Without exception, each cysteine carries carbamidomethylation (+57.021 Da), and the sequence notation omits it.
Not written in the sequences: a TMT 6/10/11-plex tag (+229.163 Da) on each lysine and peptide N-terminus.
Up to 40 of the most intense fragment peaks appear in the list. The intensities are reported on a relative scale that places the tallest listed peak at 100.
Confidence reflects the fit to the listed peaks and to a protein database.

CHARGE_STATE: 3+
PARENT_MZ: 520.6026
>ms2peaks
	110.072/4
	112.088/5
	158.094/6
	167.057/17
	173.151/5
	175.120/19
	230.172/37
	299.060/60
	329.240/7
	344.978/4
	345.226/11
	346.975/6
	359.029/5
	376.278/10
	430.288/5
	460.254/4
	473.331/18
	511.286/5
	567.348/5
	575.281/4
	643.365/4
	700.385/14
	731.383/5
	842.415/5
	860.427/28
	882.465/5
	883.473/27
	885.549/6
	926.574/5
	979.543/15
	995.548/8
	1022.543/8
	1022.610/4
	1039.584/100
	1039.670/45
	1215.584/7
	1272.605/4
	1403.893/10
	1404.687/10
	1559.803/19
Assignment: VQQDERDDGLR
Assignment confidence: confident
Chemical formula: C60[13C]4H107N20[15N]O24 | Matched intensity: 32% | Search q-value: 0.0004 | Protein match: Small ribosomal subunit protein uS5 (rpsE, Q0K636) | Position in protein: 8-18 | Species: Cupriavidus necator | Neutral mass: 1558.786 Da
Peak identities: imm. R-17 = 112.088; y1-17 = 158.094; y1 = 175.120; whole tag = 230.172; b1 = 329.240; y3 = 345.226; y4 = 460.254; b3-18 = 567.348; y5 = 575.281; b4 = 700.385; y6 = 731.383; y7-18 = 842.415; y7 = 860.427; b8 = 1215.584; b9 = 1272.605; p = 1559.803

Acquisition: The sample was taken from Cupriavidus necator H16. Sample details: strain: H16; material: cells. The protease here was trypsin. The instrument used was Q Exactive. Charge deconvolution was applied to those fragments whose charge was readable.